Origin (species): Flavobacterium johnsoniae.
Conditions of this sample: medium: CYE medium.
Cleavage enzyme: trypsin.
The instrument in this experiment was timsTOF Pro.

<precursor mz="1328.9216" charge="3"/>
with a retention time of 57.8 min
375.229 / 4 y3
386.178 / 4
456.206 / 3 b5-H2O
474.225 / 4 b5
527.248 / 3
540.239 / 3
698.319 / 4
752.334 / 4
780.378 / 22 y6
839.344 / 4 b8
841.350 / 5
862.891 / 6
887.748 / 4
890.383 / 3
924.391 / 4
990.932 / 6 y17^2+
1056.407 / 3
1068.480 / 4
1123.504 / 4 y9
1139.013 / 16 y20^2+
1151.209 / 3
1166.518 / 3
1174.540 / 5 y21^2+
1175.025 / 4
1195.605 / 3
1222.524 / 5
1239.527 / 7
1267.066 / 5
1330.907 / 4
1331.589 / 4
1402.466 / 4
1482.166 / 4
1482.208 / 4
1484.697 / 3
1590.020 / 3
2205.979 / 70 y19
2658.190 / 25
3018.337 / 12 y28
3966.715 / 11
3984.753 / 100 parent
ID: TATEAMYAQGGDQGQQAAPQQEQSGDNVEDVEFEEVK - fairly confident
Molecular formula: C164H250N46O68S
Error: +4.8 ppm
Explained intensity: 64%
Bonds covered: 10 of 36
Source protein: Chaperone protein DnaK (dnaK, A5FGL1)
Protein's organism: Flavobacterium johnsoniae
Neutral mass: 3983.743 Da
Order not fixed by the main ion series: T1-A5, M6-A8, G10-Q16, P19-Q20, Q21-V28, E29-V31, E32-E34, E35-K37